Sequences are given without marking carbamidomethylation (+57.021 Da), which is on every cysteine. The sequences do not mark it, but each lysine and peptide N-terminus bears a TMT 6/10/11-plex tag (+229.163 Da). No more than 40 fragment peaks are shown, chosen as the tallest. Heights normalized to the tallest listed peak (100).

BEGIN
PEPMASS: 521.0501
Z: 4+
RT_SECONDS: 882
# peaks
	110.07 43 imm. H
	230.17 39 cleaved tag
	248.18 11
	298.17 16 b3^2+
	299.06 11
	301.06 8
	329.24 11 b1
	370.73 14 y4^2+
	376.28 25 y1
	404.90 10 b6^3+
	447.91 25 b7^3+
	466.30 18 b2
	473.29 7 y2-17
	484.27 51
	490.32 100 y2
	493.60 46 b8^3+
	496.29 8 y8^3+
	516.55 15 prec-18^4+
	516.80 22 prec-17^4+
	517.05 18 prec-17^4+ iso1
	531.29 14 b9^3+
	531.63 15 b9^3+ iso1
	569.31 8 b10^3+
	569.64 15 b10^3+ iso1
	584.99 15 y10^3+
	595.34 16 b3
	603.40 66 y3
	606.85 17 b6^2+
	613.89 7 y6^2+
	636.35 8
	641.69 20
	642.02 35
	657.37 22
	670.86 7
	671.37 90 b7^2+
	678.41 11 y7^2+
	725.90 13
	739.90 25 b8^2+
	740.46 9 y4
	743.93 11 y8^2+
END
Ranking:
1) VHEMEKEHLNK (99%)
Error: +0.2 ppm
Share of listed intensity explained: 80%
Cleavages seen: 10 of 10
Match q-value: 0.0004
Order not shown by the fragments: none

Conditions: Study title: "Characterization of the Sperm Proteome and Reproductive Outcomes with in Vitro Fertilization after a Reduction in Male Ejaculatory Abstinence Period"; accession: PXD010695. This one is from Homo sapiens. The sample: material: sperm from semen; clinical group: normal. Digested with trypsin. Peptides were fragmented with HCD and the spectra were recorded on Orbitrap Fusion.